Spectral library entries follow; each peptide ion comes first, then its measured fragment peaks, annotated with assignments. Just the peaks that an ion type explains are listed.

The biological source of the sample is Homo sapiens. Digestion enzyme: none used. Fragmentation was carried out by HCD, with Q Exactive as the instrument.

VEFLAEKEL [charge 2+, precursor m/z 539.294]
peak 84.045 I=13 imm E-18
peak 84.081 I=18 imm K-17
peak 86.097 I=100 imm L/I
peak 102.055 I=30 imm E
peak 120.081 I=33 imm F
peak 132.102 I=49 y1
peak 201.123 I=37 a2
peak 229.118 I=42 b2
peak 243.134 I=31 y2-18
peak 311.171 I=9 internal-AEK-18
peak 329.182 I=5 internal-AEK
peak 376.187 I=8 b3
peak 389.239 I=9 y3
peak 518.283 I=5 y4
peak 589.321 I=15 y5
peak 702.412 I=5 y6
peak 849.471 I=11 y7
How sure: 0.99

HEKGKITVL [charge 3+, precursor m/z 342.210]
peak 72.082 I=36 imm V
peak 74.061 I=4 imm T
peak 84.045 I=5 imm E-18
peak 84.081 I=15 imm K-17
peak 86.097 I=100 imm L/I
peak 102.055 I=5 imm E
peak 110.072 I=25 imm H
peak 132.102 I=54 y1
peak 173.128 I=7 internal-TV-28
peak 201.123 I=3 internal-TV
peak 267.109 I=7 b2
peak 290.663 I=3 b5^2
peak 338.201 I=6 b6-18^2
peak 347.205 I=4 b6^2
peak 388.725 I=7 b7-18^2
peak 397.730 I=18 b7^2
peak 438.259 I=10 b8-18^2
peak 447.264 I=35 b8^2
peak 580.322 I=4 b5
peak 675.392 I=2 b6-18
peak 693.405 I=4 b6
How sure: 0.99